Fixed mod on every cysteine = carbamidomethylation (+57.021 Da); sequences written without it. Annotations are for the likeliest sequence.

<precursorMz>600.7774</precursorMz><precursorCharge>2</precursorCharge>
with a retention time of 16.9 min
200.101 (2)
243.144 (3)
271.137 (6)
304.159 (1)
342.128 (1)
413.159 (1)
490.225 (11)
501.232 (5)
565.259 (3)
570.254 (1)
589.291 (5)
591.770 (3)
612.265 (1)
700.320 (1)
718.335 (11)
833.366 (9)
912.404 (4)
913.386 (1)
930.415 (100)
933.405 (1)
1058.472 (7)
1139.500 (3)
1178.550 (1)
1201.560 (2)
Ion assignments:
| m/z | ion |
|---|---|
| 304.159 | y2 +ER |
| 490.225 | y4 +GE |
| 589.291 | y5 +V |
| 718.335 | y6 +E |
| 833.366 | y7 +D |
| 930.415 | y8 +P |
| 501.232 | y9(2+) +A |
| 1058.472 | y10 +G |
| 565.259 | y11(2+) +A |
| 200.101 | b3 +AAG |
| 271.137 | b4 +A |
| 612.265 | b7 +PDE |
| 700.320 | y6-H2O |
| 912.404 | y8-H2O |
| 913.386 | y8-NH3 |
| 243.144 | a4 |
| 591.770 | prec-H2O(2+) |
| 342.128 | int. PDE |
Rank 1: AAGAPDEVGEER - very strong
Modifications: none
Molecular formula: C48H77N15O21
Precursor error: -1.3 ppm
Bonds covered: 9 of 11
Species: Caulobacter vibrioides
Stretches of unproven order: G9-E10, E11-R12

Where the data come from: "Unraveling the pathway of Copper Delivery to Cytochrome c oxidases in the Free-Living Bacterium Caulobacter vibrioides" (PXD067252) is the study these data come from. Origin (species): Caulobacter vibrioides NA1000. Conditions of this sample: strain: NA1000; material: whole cells. Digestion was done with trypsin. MS used: timsTOF Pro.